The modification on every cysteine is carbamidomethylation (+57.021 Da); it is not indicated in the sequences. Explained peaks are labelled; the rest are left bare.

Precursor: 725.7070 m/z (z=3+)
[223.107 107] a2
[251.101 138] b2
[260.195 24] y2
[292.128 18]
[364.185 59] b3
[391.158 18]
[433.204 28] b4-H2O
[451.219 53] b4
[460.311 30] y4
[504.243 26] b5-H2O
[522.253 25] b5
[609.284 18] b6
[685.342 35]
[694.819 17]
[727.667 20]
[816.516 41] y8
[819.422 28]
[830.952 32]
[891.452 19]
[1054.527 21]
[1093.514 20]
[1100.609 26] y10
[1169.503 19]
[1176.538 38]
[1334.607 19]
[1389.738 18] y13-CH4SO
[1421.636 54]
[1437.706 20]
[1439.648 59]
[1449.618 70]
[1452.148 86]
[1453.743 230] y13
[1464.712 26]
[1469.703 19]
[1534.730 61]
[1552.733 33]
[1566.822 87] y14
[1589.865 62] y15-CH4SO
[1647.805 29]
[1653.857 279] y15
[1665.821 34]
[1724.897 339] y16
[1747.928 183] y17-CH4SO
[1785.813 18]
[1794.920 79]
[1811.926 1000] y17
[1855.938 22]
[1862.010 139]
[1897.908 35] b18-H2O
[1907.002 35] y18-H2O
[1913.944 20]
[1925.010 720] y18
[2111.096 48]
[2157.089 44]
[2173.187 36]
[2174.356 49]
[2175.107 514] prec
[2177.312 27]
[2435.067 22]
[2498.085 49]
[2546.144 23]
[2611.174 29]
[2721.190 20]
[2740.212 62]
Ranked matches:
* SYLSASLSEHHM(ox)ATLASIIK (confidence 99%)
PTMs: oxidation on M12
Chemical formula: C95H155N25O31S
Calculated monoisotopic mass: 2174.1042 Da
Error: -2.3 ppm
Backbone bonds with an ion: 10 of 19
Organism: Mus musculus

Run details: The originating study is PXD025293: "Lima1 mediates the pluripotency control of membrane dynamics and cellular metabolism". This one is from Mus musculus. Conditions of this sample: treatment: proximity-dependent biotinylation of Lima1 interactors; extract: anti-biotin antibody enrichment of biotinylated peptides. Proteolytic enzyme: trypsin. Tandem mass spectra were obtained on timsTOF Pro. The software merged each recognised isotope cluster into one peak at charge 1.